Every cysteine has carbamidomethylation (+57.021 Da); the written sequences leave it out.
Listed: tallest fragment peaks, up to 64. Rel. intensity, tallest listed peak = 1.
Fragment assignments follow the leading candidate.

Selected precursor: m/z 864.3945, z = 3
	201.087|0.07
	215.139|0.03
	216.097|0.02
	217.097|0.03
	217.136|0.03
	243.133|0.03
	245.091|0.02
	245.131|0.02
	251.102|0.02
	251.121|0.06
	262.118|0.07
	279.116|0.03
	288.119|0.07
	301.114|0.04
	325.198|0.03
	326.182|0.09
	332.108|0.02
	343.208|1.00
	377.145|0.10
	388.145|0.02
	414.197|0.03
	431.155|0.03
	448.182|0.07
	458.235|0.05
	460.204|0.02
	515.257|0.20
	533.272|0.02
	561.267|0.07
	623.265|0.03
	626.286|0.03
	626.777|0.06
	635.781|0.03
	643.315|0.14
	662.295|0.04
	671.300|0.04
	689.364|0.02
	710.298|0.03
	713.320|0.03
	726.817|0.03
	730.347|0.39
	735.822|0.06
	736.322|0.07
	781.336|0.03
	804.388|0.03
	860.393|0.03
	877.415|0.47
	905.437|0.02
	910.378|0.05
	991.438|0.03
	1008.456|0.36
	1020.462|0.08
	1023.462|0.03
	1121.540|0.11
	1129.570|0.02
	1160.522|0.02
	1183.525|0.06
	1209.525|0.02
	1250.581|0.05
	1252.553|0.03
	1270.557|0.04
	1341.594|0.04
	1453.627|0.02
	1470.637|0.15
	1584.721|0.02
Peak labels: 343.208: y3 +PAR, 458.235: y4 +D, 515.257: y5 +G, 643.315: y6 +Q, 730.347: y7 +S, 877.415: y8 +F, 1008.456: y9 +M, 1121.540: y10 +I, 1250.581: y11 +E, 262.118: b2 +FN, 377.145: b3 +D, 448.182: b4 +A, 561.267: b5 +L, 689.364: b6 +K, 804.388: b7 +D, 905.437: b8 +T, 1020.462: b9 +D, 1183.525: b10 +Y, 1270.557: b11 +S, 635.781: b11++, 1341.594: b12 +A, 671.300: b12++, 1470.637: b13 +E, 735.822: b13++, 325.198: y3-H2O, 326.182: y3-NH3, 626.286: y6-NH3, 713.320: y7-NH3, 860.393: y8-NH3, 991.438: y9-NH3, 245.091: b2-NH3, 431.155: b4-NH3, 1252.553: b11-H2O, 626.777: b11-H2O++, 662.295: b12-H2O++, 726.817: b13-H2O++, 533.272: a5, 201.087: internal-AE, 215.139: internal-EI-CO, 216.097: internal-SQ, 217.136: internal-IM-CO, 243.133: internal-EI, 245.131: internal-IM, 251.102: internal-YS, 251.121: internal-MF-CO, 279.116: internal-MF, 288.119: internal-SAE, 301.114: internal-NDA, 332.108: internal-DTD, 388.145: internal-SQGD, 414.197: internal-NDAL, 460.204: internal-KDTD, 736.322: b13++ isotope
Call: FNDALKDTDYSAEIMFSQGDPAR, probability 99%
Molecular formula: C112H167N29O40S
Error: -1.1 ppm
Matched intensity: 94%
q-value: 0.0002
From protein: Periplasmic sugar-binding protein (rbsB, B5Y8T2)
Residues: 54-76
Species: Coprothermobacter proteolyticus
Neutral mass: 2590.162 Da
Order taken from the database: F1-N2, P21-R23

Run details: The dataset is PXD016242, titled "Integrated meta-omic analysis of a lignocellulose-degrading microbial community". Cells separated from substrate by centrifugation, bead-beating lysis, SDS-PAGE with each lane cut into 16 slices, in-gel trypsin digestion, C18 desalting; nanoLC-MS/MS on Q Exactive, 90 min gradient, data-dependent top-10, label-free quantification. Sample details: organism: SEM1b microbial consortium (Ruminiclostridium thermocellum, Coprothermobacter proteolyticus, Methanothermobacter thermautotrophicus and others); material: cells from culture; medium: spruce cellulose medium; time: 18 h. The protease here was trypsin. The fragmentation method was HCD, and the measurements were made on Q Exactive.